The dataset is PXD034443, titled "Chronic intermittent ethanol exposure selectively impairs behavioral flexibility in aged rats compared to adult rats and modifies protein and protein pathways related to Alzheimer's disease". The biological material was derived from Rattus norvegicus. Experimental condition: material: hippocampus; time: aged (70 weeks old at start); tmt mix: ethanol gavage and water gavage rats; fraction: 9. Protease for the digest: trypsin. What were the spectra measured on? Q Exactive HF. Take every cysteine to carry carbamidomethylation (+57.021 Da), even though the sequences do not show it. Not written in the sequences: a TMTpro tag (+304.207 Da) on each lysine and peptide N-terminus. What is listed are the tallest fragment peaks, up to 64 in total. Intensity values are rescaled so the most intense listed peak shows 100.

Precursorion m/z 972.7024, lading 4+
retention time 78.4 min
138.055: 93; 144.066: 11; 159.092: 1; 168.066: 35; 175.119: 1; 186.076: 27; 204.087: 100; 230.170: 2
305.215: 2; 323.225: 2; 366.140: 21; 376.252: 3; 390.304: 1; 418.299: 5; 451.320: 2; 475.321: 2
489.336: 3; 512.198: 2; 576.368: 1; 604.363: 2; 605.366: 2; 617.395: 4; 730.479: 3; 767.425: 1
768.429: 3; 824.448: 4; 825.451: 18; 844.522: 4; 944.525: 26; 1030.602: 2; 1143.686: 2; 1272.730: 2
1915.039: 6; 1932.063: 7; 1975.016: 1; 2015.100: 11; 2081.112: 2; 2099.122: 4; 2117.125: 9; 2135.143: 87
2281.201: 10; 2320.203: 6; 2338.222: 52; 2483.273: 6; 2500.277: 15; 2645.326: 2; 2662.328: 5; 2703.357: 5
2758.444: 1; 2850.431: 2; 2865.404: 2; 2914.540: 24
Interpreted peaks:
175.12  y1
376.25  b1
489.34  b2
617.40  b3
730.48  b4
844.52  b5
1030.60  b6
1143.69  b7
1272.73  b8
138.06  HexNAc fragment oxonium
144.07  HexNAc fragment oxonium
168.07  HexNAc-2H2O oxonium
186.08  HexNAc-H2O oxonium
204.09  HexNAc oxonium
366.14  HexHexNAc oxonium
512.20  HexHexNAcFuc oxonium
1932.06  Y0
2135.14  Y1
2281.20  Y1+Fuc
2338.22  Y2
2500.28  Y3
2662.33  Y4
159.09  W immonium
305.22  cleaved tag
Top hit: ALQLNWLENGNLSR plus an N-glycan near 1956 Da; its composition is open, 90%